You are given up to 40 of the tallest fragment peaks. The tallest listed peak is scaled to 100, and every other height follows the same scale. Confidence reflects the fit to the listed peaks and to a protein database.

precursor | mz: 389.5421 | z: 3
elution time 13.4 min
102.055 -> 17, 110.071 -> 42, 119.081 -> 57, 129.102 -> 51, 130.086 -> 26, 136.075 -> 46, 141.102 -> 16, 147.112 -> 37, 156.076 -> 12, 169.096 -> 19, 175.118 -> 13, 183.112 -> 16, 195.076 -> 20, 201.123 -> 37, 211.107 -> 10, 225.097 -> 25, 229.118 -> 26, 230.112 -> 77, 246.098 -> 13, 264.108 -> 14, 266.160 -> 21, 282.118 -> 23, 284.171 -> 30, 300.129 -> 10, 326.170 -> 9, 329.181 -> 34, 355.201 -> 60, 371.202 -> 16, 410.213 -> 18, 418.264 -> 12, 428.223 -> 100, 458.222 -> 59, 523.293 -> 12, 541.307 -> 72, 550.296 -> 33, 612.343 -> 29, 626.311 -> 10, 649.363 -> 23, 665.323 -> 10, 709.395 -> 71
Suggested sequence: TQVEPALGSHK
Estimated confidence: firm, 99%
Elemental formula: C50H83N15O17; Calculated monoisotopic mass: 1165.6091 Da; Share of listed intensity explained: 78%; Bond coverage: 9 of 10; Protein match: Vitelline membrane outer layer protein 1 homolog (LOC116292777, A0A6P8HLZ2); Position in protein: 136-146; Residues the ladder does not order: T1-Q2
Annotation: 428.223 [y4], 230.112 [b2], 541.307 [y5], 709.395 [y7], 355.201 [y7^2], 458.222 [b4], 129.102 [y1-H2O], 110.071 [H immonium], 147.112 [y1], 201.123 [int. VE-CO], 329.181 [b3], 284.171 [y2], 612.343 [y6], 229.118 [int. VE], 130.086 [y1-NH3], 225.097 [int. SH], 282.118 [int. GSH], 266.160 [y2-H2O], 169.096 [int. PA], 410.213 [y4-H2O], 102.055 [E immonium], 141.102 [int. PA-CO], 371.202 [y3], 264.108 [int. GSH-H2O], 523.293 [y5-H2O], 211.107 [int. VE-H2O], 626.311 [b6], 326.170 [int. VEP]

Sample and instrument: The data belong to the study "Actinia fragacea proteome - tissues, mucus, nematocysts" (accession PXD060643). In terms of species, the sample is from Actinia fragacea. Digestion enzyme: trypsin. MS instrument: Q Exactive HF | fragmentation: HCD.